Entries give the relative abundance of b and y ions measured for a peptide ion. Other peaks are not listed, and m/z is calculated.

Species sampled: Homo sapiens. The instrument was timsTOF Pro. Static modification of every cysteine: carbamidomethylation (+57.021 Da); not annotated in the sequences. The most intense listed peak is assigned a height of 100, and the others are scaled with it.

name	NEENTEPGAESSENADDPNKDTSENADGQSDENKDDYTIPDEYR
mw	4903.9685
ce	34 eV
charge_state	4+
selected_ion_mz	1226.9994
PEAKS
373.135 46 [b3],
467.225 64 [y3],
487.178 79 [b4],
588.226 24 [b5],
679.305 27 [y5],
717.269 100 [b6],
792.389 64 [y6],
1056.500 26 [y8],
1122.444 60 [b21++]

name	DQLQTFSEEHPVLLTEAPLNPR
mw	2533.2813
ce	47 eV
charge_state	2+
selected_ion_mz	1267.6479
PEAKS
272.172 100 [y2],
357.177 98 [b3],
386.215 98 [y3],
485.235 67 [b4],
596.352 70 [y5],
667.389 77 [y6],
733.352 73 [b6],
897.479 88 [y8],
1010.563 62 [y9],
1078.469 73 [b9],
1215.528 100 [b10],
1524.733 55 [b13]

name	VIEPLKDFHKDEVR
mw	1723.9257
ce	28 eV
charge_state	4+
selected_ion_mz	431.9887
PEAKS
274.187 38 [y2],
323.680 21 [y5++],
392.209 27 [y6++],
403.230 95 [y3],
439.255 17 [b4],
465.743 13 [y7++],
518.257 97 [y4],
523.257 33 [y8++],
587.304 100 [y9++],
643.846 21 [y10++],
646.352 67 [y5],
692.373 32 [y11++],
783.411 18 [y6],
813.436 7 [y13++],
930.479 23 [y7],
1045.506 25 [y8],
1173.601 8 [y9],
1286.685 12 [y10]

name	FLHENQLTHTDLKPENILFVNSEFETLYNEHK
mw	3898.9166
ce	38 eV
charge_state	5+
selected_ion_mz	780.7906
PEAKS
261.160 64 [b2],
284.172 56 [y2],
385.185 80 [b6++],
452.730 75 [y7++],
492.251 62 [b8++],
517.251 93 [y8++],
527.257 100 [y4],
527.261 100 [b4],
611.304 67 [b10++],
641.304 24 [b5],
655.307 34 [y10++],
668.818 60 [b11++],
690.321 75 [y5],
725.360 12 [b12++],
755.844 56 [y12++],
769.363 54 [b6],
789.407 25 [b13++],
803.405 63 [y6],
805.378 91 [y13++],
882.447 46 [b7],
902.455 60 [b15++],
904.452 99 [y7],
935.455 73 [y15++],
983.495 51 [b8],
1016.018 26 [b17++],
1033.495 43 [y8],
1120.553 16 [b9],
1146.095 87 [b19++],
1180.563 52 [y9],
1195.629 25 [b20++],
1221.601 44 [b10],
1282.655 27 [y21++],
1510.681 63 [y12]

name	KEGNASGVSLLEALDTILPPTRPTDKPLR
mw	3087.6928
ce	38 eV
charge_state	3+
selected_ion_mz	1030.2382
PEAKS
288.203 26 [y2],
385.256 34 [y3],
429.209 9 [b4],
500.246 34 [b5],
513.351 79 [y4],
587.278 36 [b6],
628.828 59 [b13++],
639.370 76 [y11++],
644.300 19 [b7],
695.912 43 [y12++],
743.368 40 [b8],
752.454 66 [y13++],
802.978 47 [y14++],
830.400 100 [b9],
917.033 50 [y16++],
943.484 37 [b10],
952.552 57 [y17++],
1017.073 54 [y18++],
1073.615 22 [y19++],
1173.673 17 [y21++],
1185.611 67 [b12],
1251.718 18 [y23++],
1256.648 49 [b13],
1288.682 18 [b25++],
1295.234 61 [y24++],
1330.753 43 [y25++],
1416.285 47 [y27++],
1480.806 34 [y28++]

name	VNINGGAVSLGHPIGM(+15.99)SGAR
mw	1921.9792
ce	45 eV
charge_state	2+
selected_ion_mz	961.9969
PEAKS
214.119 44 [b2],
303.178 40 [y3],
327.203 29 [b3],
390.210 36 [y4],
441.246 56 [b4],
498.267 34 [b5],
537.245 19 [y5],
555.289 42 [b6],
594.266 53 [y6],
626.326 15 [b7],
707.350 29 [y7],
725.394 42 [b8],
804.403 100 [y8],
812.426 35 [b9],
925.510 17 [b10],
941.462 26 [y9],
998.484 38 [y10],
1111.568 47 [y11],
1119.591 60 [b12],
1198.600 18 [y12],
1297.668 15 [y13],
1329.727 13 [b14],
1482.748 15 [y16],
1533.784 34 [b16]

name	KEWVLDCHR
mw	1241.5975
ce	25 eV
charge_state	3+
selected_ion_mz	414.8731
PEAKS
236.608 15 [y3++],
258.145 18 [b2],
312.178 37 [y2],
350.663 17 [y5++],
444.224 36 [b3],
472.209 43 [y3],
493.237 12 [y7++],
543.293 27 [b4],
587.235 100 [y4],
656.377 9 [b5],
700.320 58 [y5],
771.404 10 [b6],
799.388 43 [y6],
985.467 10 [y7]